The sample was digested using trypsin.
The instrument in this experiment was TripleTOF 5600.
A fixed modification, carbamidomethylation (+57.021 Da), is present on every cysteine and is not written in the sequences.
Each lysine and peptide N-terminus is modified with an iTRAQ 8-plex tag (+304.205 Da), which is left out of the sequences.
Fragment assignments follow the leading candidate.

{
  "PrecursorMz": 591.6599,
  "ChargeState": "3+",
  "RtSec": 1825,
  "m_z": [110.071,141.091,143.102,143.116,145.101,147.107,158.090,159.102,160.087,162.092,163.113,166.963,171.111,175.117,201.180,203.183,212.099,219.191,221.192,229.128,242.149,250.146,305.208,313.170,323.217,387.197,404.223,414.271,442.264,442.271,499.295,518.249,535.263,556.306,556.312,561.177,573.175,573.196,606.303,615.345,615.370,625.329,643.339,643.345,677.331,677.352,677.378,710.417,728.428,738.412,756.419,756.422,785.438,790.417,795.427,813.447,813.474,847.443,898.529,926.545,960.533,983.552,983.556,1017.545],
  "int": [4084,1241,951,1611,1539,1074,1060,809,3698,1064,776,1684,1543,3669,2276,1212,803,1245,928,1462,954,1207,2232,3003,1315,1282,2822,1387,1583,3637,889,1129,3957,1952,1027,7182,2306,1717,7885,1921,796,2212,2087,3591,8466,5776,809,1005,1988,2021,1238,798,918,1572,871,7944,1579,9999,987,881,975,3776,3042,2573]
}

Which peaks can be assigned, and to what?
175.117: y1
404.223: y4
535.263: y5
606.303: y6
677.331: y7
790.417: y8
847.443: y9
960.533: y10
1017.545: y11
442.271: b1
499.295: b2
250.146: b2 2+
556.312: b3
643.345: b4
756.422: b5
813.447: b6
926.545: b7
983.556: b8
158.090: y1-NH3
229.128: y2-NH3
387.197: y4-NH3
518.249: y5-NH3
625.329: b4-H2O
313.170: b4-H2O 2+
738.412: b5-H2O
795.427: b6-H2O
414.271: a1
615.345: a4
728.428: a5
143.116: LG-CO internal
171.111: LG internal
242.149: GLA internal
110.071: Imm-H

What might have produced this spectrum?
  HGGSLGLGLAAMGTAR (0.99)

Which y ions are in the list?
y1, y4, y5, y6, y7, y8, y9, y10 and y11.

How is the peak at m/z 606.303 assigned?
The peak at m/z 606.303 comes from y6, that is, the last 6 residues (AMGTAR), charge 1+.